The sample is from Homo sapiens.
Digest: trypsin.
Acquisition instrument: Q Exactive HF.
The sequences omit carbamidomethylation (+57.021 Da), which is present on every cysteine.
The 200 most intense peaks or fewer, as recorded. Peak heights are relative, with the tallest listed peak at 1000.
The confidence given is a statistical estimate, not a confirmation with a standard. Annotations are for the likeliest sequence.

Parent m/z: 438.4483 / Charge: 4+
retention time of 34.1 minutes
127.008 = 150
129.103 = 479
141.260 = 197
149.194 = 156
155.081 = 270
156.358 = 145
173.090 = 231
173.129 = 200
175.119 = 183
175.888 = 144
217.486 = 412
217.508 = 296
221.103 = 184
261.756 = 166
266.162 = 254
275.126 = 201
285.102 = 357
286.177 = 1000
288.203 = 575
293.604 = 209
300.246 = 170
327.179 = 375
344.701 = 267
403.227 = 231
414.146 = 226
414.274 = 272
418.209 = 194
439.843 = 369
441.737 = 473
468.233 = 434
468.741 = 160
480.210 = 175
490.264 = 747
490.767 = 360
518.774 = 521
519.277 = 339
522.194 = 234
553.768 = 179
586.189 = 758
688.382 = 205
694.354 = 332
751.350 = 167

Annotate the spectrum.
155.08 (int GP) | 221.10 (b2-CH4SO) | 266.16 (int HK) | 275.13 (int HH) | 285.10 (b2) | 286.18 (y3) | 293.60 (b5++) | 327.18 (y9+++) | 344.70 (y6++) | 414.15 (b3) | 414.27 (y4) | 441.74 (y8++) | 490.26 (y9++) | 490.77 (y9++ isotope) | 518.77 (y10++) | 519.28 (y10++ isotope) | 522.19 (b5-CH4SO) | 586.19 (b5) | 688.38 (y6) | 694.35 (int PGHHHK)

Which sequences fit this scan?
M(+15.99)HEGDEGPGHHHKPGL (confidence 0.90); or MH(+15.99)EGDEGPGHHHKPGL (confidence 0.10)
These differ only in where the modification sits.